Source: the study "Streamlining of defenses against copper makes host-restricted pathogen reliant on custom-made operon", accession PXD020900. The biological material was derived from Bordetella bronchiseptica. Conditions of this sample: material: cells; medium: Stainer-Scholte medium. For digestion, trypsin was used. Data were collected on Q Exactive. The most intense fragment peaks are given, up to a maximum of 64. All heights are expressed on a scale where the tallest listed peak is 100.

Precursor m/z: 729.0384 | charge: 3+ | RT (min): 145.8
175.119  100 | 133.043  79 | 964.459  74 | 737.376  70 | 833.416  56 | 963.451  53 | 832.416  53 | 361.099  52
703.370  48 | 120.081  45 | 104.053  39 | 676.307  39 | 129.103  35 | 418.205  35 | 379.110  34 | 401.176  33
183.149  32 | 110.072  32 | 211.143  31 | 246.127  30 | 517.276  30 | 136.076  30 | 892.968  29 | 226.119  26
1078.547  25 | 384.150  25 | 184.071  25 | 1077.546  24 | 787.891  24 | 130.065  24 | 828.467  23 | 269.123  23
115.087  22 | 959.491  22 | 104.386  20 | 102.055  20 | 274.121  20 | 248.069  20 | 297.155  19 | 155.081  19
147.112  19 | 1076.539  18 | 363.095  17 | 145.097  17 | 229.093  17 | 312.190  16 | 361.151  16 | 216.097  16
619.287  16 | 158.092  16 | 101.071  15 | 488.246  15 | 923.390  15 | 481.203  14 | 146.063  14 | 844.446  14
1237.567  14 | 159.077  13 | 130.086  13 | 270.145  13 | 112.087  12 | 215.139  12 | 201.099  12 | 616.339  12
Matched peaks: y1 = 175.119 | y4 = 488.246 | y7 = 828.467 | y13++ = 737.376 | y15++ = 844.446 | y16++ = 892.968 | b4 = 401.176 | y1-NH3 = 158.092 | b2-H2O = 155.081 | b3-H2O = 269.123 | b4-NH3 = 384.150 | b5-NH3 = 481.203 | a2 = 145.097 | internal PQA = 297.155 | internal PLT = 312.190 | imm Q = 101.071 | imm E = 102.055 | imm R-NH3 = 112.087 | imm Y = 136.076
Likeliest peptide: ATNNPLTPQAYADLARPSER [fairly high, 90%]
Monoisotopic mass: 2184.0923 Da; Mass error: +0.5 ppm; Explained intensity: 28%; Protein match: Ubiquinol oxidase subunit 2 (cyoA_1, A0ABR4RC08); Residues: 255-274; Measured neutral mass: 2184.093 Da; Stretches of unproven order: A1-N4, L6-T7, P8-D13, L14-R16, P17-E19
Looks chimeric with: MSC[+57.0215]LMESVVGGER (2+, m/z 727.82): b3 = 379.110 | y4 = 418.205 | y5 = 517.276 | y6 = 616.339 | y7 = 703.370 | y8 = 832.416 | y9 = 963.451 | y10 = 1076.539